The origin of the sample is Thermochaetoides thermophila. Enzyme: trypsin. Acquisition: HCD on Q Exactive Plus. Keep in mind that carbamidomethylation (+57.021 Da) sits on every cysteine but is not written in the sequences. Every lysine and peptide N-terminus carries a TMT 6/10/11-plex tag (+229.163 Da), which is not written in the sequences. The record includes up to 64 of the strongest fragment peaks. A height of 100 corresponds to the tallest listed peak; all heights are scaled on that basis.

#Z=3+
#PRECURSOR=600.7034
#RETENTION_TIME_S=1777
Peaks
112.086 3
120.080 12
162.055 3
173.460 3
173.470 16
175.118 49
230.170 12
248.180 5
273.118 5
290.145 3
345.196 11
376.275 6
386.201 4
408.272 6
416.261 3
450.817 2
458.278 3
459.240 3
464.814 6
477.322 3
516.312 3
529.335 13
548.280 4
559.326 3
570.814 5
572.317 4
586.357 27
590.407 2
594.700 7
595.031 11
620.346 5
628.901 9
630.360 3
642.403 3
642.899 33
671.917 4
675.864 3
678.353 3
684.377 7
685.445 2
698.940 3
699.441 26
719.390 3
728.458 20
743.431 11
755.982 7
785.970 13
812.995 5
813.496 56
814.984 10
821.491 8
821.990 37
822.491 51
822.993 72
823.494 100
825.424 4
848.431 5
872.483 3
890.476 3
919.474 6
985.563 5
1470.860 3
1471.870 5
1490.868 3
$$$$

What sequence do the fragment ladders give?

The precursor is at m/z 600.7034, its charge is 3+, and its neutral mass is 1799.088 Da.

y ions: C-terminus first, starting mass water plus a proton (19.018):
y1 175.118: +156.100 = R
y2 290.145: +115.027 = D
y4 516.312: +226.167 = perhaps L/I + L/I
y? 872.483: +356.171 = a stretch of undetermined residues
y? 985.563: +113.080 = L/I
Spacing between the final y ion and MH+: 814.53 = a stretch of undetermined residues

b series from the N-terminal end, starting value H+ (1.007):
b1 345.196: +344.189 = D with the terminal +229.16
b2 458.278: +113.082 = L/I

Given the precursor mass, the b ion at 458.278 and the y ion at 985.563 break bonds that are 357.26 apart: K(+229.16)

That gives DLKL[gap 356.171][gap 226.167]DR; these steps do not settle the rest. Mass does not tell L from I, so L stands for either.

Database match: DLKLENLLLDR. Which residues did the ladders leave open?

ENL weighs 356.170, for the gap of 356.171.
LL weighs 226.168, for the gap of 226.167.
Calculated mass 1799.092 Da; observed 1799.088 Da.

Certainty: near certain
Fragment annotation:
112.086: R-NH3 immonium
175.118: y1+
230.170: intact tag
273.118: y2-NH3+
290.145: y2+
345.196: b1+
386.201: y3-NH3+
408.272: b3++
458.278: b2+
464.814: b4++
516.312: y4+
529.335: b5++
586.357: b6++
594.700: prec-H2O+++
595.031: prec-NH3+++
642.899: b7++
671.917: y9++
699.441: b8++
728.458: y10++
755.982: b9++
813.496: b10++
872.483: y7+
985.563: y8+